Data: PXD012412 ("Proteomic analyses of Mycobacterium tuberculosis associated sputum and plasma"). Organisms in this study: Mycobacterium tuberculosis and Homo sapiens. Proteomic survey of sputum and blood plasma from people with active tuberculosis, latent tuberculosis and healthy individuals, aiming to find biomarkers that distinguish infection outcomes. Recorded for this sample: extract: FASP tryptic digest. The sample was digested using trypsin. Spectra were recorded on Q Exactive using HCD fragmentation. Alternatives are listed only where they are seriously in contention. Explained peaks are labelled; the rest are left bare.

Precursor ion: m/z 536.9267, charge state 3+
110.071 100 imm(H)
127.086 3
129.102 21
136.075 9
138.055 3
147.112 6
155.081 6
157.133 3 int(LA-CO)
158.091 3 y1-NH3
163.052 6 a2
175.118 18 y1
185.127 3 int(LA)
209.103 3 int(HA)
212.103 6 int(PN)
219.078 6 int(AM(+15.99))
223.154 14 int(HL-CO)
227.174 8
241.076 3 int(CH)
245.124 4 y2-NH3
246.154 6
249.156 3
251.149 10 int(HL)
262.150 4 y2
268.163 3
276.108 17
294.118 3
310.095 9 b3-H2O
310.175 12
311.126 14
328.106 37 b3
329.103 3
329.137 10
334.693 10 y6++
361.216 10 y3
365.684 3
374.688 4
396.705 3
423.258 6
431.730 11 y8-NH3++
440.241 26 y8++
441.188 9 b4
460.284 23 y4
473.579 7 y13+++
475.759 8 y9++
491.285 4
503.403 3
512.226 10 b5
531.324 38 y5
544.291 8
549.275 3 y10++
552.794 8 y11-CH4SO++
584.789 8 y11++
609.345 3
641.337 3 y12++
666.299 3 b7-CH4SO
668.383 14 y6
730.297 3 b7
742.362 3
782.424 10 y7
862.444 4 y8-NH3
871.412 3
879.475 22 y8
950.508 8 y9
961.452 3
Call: SCHLAM(+15.99)APNHAVVSR [0.99]
PTMs: oxidation on M6
Chemical formula: C66H109N23O20S2
Error: -4.8 ppm
Explained intensity: 74%
Bonds covered: 13 of 14
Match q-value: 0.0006
Source protein: Lactotransferrin (LTF, P02788)
Location: 607-621
Order not shown by the fragments: S1-C2